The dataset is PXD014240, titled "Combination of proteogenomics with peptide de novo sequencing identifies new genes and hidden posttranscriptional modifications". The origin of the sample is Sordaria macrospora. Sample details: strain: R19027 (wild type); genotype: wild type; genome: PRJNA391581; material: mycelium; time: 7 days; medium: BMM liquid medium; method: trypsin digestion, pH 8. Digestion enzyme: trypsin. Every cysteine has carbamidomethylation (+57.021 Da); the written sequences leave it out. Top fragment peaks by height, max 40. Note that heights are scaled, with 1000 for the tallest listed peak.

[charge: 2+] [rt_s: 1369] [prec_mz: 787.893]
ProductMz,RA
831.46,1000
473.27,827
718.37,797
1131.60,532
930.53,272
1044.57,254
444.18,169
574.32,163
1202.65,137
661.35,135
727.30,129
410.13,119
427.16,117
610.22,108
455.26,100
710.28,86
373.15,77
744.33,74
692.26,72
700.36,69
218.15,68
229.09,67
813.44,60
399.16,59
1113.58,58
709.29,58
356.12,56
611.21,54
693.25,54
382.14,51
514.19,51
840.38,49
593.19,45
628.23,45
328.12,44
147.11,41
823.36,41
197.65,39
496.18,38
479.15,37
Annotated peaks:
y(1) +K 147.11
y(2) +A 218.15
y(5) +PGT 473.27
y(6) +T 574.32
y(7) +S 661.35
y(8) +G 718.37
y(9) +L 831.46
y(10) +V 930.53
y(11) +N 1044.57
y(12) +S 1131.60
y(13) +A 1202.65
b(4) 373.15
b(5) +A 444.18
b(8) +SNV 744.33
y(5)-H2O 455.26
y(8)-H2O 700.36
y(9)-H2O 813.44
b(4)-NH3 356.12
b(5)-NH3 427.16
b(6)-NH3 514.19
b(7)-NH3 628.23
b(8)-NH3 727.30
b(9)-NH3 840.38
int NN 229.09
Match: GSNNASNVLGSTPGTAK [very high]
PTMs: none
Formula: C63H107N21O26
Backbone bonds with an ion: 11 of 16
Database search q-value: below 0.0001
Source protein: Uncharacterized protein (SMACR_00073, A0A8S8ZF66)
Position in protein: 266-282
Species: Sordaria macrospora
Residues the ladder does not order: G1-N4, P13-T15